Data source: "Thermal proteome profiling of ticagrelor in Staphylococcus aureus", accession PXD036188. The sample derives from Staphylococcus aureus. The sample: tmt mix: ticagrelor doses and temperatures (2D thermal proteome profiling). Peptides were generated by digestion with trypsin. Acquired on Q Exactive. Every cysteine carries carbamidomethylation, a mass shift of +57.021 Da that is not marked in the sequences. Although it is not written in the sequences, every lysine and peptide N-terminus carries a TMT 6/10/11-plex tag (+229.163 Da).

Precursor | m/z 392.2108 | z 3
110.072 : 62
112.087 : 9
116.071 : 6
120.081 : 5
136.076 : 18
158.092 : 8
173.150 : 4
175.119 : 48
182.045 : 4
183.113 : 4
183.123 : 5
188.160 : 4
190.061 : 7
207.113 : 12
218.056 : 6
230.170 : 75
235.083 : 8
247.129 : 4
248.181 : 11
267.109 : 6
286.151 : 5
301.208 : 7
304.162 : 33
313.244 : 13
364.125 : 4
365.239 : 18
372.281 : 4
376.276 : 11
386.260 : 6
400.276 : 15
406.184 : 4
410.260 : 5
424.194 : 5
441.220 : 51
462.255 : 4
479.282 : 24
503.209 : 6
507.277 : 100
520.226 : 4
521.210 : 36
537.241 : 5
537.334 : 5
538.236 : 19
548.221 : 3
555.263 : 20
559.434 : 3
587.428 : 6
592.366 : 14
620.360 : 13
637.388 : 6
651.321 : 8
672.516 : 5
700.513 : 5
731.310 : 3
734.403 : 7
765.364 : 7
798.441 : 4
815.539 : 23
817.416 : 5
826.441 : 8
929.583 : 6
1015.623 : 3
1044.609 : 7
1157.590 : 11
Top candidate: YNLNHER
Certainty: very high, 99%
Formula: C48[13C]4H80N15[15N]O15
Precursor mass error: +1.0 ppm
Intensity explained: 64%
Backbone bonds with an ion: 5 of 6
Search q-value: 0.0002
Protein's organism: Staphylococcus aureus
Order taken from the database: Y1-N2
Peak assignments:
  175.119 y1
  304.162 y2
  441.220 y3
  555.263 y4
  507.277 b2
  620.360 b3
  734.403 b4
  158.092 y1-NH3
  286.151 y2-H2O
  424.194 y3-NH3
  538.236 y4-NH3
  651.321 y5-NH3
  765.364 y6-NH3
  365.239 a1
  479.282 a2
  592.366 a3
  267.109 int HE
  110.072 immonium H
  112.087 immonium R-NH3
  136.076 immonium Y
  230.170 whole tag